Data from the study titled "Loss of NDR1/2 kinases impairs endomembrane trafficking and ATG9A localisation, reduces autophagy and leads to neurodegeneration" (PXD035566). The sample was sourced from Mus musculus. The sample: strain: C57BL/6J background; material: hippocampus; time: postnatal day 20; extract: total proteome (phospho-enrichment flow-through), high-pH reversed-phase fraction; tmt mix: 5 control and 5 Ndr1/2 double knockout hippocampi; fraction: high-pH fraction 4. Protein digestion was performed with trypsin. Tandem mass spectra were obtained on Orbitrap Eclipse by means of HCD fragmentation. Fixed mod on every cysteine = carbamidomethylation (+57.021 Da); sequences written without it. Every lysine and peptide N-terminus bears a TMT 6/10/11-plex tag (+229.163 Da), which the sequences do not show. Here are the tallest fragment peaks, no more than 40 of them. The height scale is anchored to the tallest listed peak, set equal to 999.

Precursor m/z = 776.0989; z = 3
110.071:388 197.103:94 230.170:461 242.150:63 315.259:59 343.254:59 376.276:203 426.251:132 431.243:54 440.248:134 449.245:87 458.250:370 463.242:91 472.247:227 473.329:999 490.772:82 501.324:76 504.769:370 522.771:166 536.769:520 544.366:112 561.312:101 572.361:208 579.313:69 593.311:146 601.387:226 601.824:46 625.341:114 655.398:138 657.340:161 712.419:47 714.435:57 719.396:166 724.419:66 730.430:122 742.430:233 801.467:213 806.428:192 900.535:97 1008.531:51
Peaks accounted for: 376.28 = y1+ | 473.33 = y2+ | 544.37 = y3+ | 601.39 = y4+ | 730.43 = y5+ | 801.47 = y6+ | 900.54 = y7+ | 343.25 = b1+ | 501.32 = b3+ | 572.36 = b4+ | 719.40 = b5+ | 806.43 = b6+ | 472.25 = b7++ | 536.77 = b8++ | 593.31 = b9++ | 657.34 = b10++ | 712.42 = y5-H2O+ | 655.40 = b5-CH4SO+ | 742.43 = b6-CH4SO+ | 463.24 = b7-H2O++ | 1008.53 = b8-CH4SO+ | 315.26 = a1+ | 242.15 = IQ internal | 110.07 = immonium H | 230.17 = intact tag
Rank 1: LGTAM(ox)SHEIQLVAEGAPK (confidence 0.99)
Mods: oxidation on M5
Calculated mass: 2325.2768 Da
Matched intensity: 73%
Backbone bonds with an ion: 16 of 17
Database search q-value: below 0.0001
Precursor neutral mass: 2325.275 Da